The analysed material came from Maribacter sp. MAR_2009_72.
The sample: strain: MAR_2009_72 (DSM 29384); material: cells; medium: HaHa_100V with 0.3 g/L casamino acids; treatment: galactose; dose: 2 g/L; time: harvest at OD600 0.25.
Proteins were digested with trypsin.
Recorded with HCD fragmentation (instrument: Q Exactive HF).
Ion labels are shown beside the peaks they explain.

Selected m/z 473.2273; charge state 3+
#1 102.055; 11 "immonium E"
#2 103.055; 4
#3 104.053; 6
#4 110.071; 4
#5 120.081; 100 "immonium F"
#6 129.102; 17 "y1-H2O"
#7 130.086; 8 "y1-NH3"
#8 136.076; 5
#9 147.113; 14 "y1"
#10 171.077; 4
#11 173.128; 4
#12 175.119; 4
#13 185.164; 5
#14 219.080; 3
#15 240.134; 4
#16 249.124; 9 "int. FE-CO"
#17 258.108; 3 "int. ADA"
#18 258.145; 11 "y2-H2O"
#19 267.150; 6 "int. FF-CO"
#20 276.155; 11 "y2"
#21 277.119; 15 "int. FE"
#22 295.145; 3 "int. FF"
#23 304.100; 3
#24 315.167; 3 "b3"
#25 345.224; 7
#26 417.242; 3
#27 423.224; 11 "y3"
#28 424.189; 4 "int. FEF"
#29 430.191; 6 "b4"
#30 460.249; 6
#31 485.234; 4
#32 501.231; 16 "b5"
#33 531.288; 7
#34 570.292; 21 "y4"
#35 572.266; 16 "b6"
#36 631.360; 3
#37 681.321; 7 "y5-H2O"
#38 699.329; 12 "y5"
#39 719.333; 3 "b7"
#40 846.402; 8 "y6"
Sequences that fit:
1) DKADAAFEFFEK - 99%
Mods: none
Formula: C66H92N14O21
Theoretical neutral mass: 1416.6561 Da
Intensity explained: 81%
Backbone bonds with an ion: 9 of 11
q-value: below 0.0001
Protein: Xylose isomerase (xylA, A0A223V8V6)